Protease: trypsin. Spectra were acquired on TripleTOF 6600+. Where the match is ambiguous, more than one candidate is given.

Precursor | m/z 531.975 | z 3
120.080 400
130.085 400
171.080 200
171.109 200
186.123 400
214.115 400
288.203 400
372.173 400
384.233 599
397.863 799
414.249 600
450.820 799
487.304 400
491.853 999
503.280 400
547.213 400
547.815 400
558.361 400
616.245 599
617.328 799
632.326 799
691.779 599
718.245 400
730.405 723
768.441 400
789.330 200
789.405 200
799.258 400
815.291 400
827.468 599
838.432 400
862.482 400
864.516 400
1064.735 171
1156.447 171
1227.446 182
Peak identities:
120.08  Imm-F
288.20  y2+
384.23  b6++
617.33  y5+
730.41  y6+
827.47  y7+
864.52  b7+
Hits:
1. LKHQFLPIDDVLR (prob. 0.90)
Cleavages seen: 4 of 12
Order taken from the database: L1-L6, D9-V11, L12-R13